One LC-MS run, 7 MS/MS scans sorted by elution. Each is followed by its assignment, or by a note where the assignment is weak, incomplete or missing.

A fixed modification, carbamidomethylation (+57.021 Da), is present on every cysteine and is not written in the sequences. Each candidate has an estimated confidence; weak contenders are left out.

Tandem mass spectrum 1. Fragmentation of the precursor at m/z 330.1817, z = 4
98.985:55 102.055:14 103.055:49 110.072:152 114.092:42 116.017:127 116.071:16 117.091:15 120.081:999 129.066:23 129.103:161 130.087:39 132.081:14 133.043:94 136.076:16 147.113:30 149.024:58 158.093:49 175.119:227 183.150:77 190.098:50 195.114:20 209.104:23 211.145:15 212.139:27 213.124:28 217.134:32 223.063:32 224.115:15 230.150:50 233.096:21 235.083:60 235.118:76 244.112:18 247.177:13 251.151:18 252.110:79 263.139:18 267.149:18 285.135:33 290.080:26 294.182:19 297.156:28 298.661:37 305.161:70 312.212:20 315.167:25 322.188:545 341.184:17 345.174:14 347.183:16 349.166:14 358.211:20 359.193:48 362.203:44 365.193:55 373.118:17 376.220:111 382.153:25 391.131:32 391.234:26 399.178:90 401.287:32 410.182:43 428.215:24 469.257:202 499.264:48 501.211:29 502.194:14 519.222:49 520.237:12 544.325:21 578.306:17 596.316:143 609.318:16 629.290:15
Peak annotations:
147.113	y1
362.203	y3
499.264	y4
596.316	y5
298.661	y5^2
365.193	b3
609.318	b5
305.161	b5^2
129.103	y1-H2O
130.087	y1-NH3
230.150	y2-H2O
116.071	y2-NH3^2
345.174	y3-NH3
578.306	y5-H2O
347.183	b3-H2O
358.211	FPL internal
399.178	NHF internal
110.072	imm(H)
120.081	imm(F)
Proposed peptide: LNHFPLPHNTK (confident)
Modified residues: none
Backbone bonds with an ion: 6 of 10
Probable second peptide in the scan: KTECFFR (3+), giving y1 175.119, y2 322.188, b3 359.193, y3 469.257, b4 519.222, y4 629.290

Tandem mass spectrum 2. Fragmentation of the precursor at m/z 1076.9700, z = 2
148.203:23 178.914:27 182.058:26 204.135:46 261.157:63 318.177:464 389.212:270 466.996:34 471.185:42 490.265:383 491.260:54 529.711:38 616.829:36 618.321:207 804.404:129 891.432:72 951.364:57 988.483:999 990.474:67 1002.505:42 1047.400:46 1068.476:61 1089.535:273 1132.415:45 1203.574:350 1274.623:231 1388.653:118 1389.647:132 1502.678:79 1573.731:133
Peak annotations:
204.135	y2
261.157	y3
318.177	y4
389.212	y5
490.265	y6
618.321	y7
804.404	y8
891.432	y9
988.483	y10
1089.535	y11
1203.574	y12
1274.623	y13
1388.653	y14
1502.678	y15
1573.731	y16
1047.400	b11-NH3
1068.476	precursor-NH3^2
1389.647	y14 13C
Proposed peptide: SSSNGM(ox)ANNANTPSWQTAGGGK (confident)
Modified residues: oxidation on M6
Backbone bonds with an ion: 15 of 21
Source protein: HopQ (hopQ, Q3KRW1)

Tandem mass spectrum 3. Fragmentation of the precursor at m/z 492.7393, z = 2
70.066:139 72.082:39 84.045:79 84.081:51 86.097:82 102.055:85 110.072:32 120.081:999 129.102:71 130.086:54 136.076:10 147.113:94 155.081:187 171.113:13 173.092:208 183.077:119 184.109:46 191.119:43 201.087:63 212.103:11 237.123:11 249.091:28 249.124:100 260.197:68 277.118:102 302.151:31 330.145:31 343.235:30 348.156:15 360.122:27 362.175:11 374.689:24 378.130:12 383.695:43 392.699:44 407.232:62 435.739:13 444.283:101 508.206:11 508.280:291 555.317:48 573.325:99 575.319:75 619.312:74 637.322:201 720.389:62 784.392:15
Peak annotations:
147.113	y1
260.197	y2
407.232	y3
508.280	y4
637.322	y5
784.392	y6
392.699	y6^2
201.087	b2
348.156	b3
129.102	y1-H2O
130.086	y1-NH3
343.235	y3-CH4SO
444.283	y4-CH4SO
573.325	y5-CH4SO
619.312	y5-H2O
720.389	y6-CH4SO
383.695	y6-H2O^2
183.077	b2-H2O
330.145	b3-H2O
102.055	a1
173.092	a2
249.091	TM(ox) internal
249.124	FE-CO internal
277.118	FE internal
360.122	ETM(ox)-H2O internal
362.175	TM(ox)L internal
378.130	ETM(ox) internal
84.045	imm(E-H2O)
84.081	imm(K-NH3)
86.097	imm(L/I)
120.081	imm(F)
Proposed peptide: EAFETM(ox)LK (confident)
Modified residues: oxidation on M6
Backbone bonds with an ion: 6 of 7

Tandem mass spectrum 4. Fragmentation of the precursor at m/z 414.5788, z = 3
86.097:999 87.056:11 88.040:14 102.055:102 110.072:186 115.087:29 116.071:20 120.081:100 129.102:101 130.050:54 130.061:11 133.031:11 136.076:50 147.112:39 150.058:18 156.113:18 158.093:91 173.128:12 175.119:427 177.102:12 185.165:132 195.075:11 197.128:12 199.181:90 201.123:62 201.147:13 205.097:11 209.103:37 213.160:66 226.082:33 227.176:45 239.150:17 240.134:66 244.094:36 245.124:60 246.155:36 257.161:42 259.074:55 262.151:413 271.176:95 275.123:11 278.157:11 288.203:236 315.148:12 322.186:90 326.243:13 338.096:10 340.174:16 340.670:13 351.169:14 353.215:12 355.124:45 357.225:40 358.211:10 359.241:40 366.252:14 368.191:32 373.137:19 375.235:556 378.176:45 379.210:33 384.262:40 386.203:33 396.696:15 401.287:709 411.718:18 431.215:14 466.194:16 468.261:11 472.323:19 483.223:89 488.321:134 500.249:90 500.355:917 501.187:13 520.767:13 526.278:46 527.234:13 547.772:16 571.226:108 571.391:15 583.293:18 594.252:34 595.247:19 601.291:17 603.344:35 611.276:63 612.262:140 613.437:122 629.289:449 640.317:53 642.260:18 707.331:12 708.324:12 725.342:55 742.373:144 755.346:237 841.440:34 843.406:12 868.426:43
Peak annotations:
175.119	y1
288.203	y2
401.287	y3
201.147	y3^2
500.355	y4
613.437	y5
257.161	b2
386.203	b3
500.249	b4
629.289	b5
315.148	b5^2
742.373	b6
841.440	b7
158.093	y1-NH3
271.176	y2-NH3
384.262	y3-NH3
239.150	b2-H2O
240.134	b2-NH3
120.081	b2-H2O^2
368.191	b3-H2O
483.223	b4-NH3
611.276	b5-H2O
612.262	b5-NH3
725.342	b6-NH3
358.211	a3
601.291	a5
185.165	LV-CO internal
199.181	LL-CO internal
213.160	LV internal
226.082	EN-H2O internal
227.176	LL internal
244.094	EN internal
326.243	LVL internal
355.124	ENE-H2O internal
373.137	ENE internal
86.097	imm(L/I)
87.056	imm(N)
102.055	imm(E)
Proposed peptide: KQENELVLLR (possible); alternatively KQENEIVLLR (possible)
Probable second peptide in the scan: IAHGFGGDLISR (3+), giving y2 262.151, b3 322.186, y3 375.235, b4 379.210, y4 488.321, b5 526.278, y5 603.344, b7 640.317, b8 755.346, b9 868.426

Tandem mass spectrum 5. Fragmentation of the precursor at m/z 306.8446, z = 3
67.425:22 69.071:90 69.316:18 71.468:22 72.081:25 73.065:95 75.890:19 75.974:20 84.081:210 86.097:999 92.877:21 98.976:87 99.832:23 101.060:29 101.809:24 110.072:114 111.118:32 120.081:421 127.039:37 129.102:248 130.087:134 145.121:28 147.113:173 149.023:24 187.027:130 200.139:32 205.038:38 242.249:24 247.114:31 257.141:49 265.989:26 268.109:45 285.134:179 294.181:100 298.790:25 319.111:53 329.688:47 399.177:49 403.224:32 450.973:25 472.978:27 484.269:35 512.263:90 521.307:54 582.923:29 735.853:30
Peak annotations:
147.113	y1
294.181	y2
521.307	y4
329.688	y5^2
403.224	y6^2
512.263	b4
129.102	y1-H2O
130.087	y1-NH3
484.269	a4
257.141	FH-CO internal
285.134	FH internal
399.177	FHN internal
84.081	imm(K-NH3)
86.097	imm(L/I)
110.072	imm(H)
120.081	imm(F)
Proposed peptide: IFHNLFK (confident)
Modified residues: none
Backbone bonds with an ion: 6 of 6

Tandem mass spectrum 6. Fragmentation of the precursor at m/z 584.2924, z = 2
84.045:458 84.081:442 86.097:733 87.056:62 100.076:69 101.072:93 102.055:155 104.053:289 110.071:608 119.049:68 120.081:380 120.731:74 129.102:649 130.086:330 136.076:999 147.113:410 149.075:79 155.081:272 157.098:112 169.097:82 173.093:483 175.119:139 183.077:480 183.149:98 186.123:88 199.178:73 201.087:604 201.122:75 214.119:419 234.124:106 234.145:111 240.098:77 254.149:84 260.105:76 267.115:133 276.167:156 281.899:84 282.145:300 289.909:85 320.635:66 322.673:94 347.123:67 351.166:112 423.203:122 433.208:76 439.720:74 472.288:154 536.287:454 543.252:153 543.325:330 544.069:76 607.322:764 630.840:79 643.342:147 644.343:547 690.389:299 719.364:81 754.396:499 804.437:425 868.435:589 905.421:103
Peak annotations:
175.119	y1
276.167	y2
423.203	y3
536.287	y4
607.322	y5
754.396	y6
868.435	y7
201.087	b2
472.288	y4-CH4SO
543.325	y5-CH4SO
690.389	y6-CH4SO
804.437	y7-CH4SO
183.077	b2-H2O
282.145	b3-H2O
543.252	b5-H2O
102.055	a1
173.093	a2
186.123	VN-CO internal
214.119	VN internal
84.045	imm(E-H2O)
86.097	imm(L/I)
87.056	imm(N)
104.053	imm(M)
120.081	imm(F)
Proposed peptide: EAVNFALM(ox)TR (confident)
Modified residues: oxidation on M8
Backbone bonds with an ion: 8 of 9

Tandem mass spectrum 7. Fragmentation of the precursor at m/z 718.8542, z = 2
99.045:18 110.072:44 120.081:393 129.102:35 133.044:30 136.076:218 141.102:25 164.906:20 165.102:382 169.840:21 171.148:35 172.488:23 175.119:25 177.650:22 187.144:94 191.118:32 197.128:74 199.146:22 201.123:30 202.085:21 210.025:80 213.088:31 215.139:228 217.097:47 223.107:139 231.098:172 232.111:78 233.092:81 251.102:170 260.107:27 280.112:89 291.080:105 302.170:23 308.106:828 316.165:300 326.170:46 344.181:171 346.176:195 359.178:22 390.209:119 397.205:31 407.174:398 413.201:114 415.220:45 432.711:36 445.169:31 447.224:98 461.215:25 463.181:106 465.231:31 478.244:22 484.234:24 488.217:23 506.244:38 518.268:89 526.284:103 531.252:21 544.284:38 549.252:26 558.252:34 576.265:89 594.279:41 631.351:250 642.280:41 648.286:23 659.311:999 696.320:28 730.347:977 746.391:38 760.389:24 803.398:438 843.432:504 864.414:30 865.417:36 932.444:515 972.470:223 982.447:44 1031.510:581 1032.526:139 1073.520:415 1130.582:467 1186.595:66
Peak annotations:
461.215	y4
659.311	y6
730.347	y7
843.432	y8
972.470	y9
1073.520	y10
1186.595	y11
251.102	b2
465.231	b4
594.279	b5
642.280	y6-NH3
233.092	b2-H2O
346.176	b3-H2O
447.224	b4-H2O
576.265	b5-H2O
760.389	b7-H2O
223.107	a2
302.170	SIT internal
326.170	ITE-H2O internal
344.181	ITE internal
415.220	TEIA internal
136.076	imm(Y)
Proposed peptide: YSITEIAPTNRGD (confident)
Modified residues: none
Backbone bonds with an ion: 7 of 12
Probable second peptide in the scan: FCVVEGDLQTNR (2+), giving y1 175.119, b2 308.106, y3 390.209, b3 407.174, b4 506.244, y4 518.268, y5 631.351, y7 803.398, y8 932.444, y9 1031.510, y10 1130.582

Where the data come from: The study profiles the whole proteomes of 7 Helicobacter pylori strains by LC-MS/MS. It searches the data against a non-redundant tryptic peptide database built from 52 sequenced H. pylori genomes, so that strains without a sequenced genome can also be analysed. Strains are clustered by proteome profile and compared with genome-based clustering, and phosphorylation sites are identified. The sample: organism: Helicobacter pylori. Enzymatic digestion was performed using trypsin.